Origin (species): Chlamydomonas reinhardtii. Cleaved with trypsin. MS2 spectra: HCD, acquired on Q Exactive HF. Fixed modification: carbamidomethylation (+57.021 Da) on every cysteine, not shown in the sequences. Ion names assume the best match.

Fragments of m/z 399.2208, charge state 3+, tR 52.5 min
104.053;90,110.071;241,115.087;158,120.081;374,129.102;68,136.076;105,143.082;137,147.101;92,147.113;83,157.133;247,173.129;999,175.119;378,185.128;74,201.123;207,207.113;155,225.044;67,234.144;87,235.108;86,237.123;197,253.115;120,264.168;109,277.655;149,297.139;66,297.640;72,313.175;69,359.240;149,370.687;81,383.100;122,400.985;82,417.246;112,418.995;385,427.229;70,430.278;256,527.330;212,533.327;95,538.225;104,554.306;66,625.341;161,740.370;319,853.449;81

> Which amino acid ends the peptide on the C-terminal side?
It is arginine (R).

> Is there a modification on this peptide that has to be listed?
No.

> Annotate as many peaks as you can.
{"y1": 175.119, "y3": 417.246, "y4": 554.306, "y4²⁺": 277.655, "y5": 625.341, "y5²⁺": 313.175, "y6": 740.370, "y6²⁺": 370.687, "y7": 853.449, "y7²⁺": 427.229, "b2": 201.123, "a2": 173.129, "int(AA-CO)": 115.087, "int(AA)": 143.082, "int(LA-CO)": 157.133, "int(LA)": 185.128, "imm(H)": 110.071}

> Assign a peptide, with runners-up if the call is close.
SLAAIDAHLER, probability 99%
Probably co-isolated: DLHDGMPAALR, charge 3, m/z 399.20; its peaks: y3 359.240, y4 430.278, y5 527.330, b5 538.225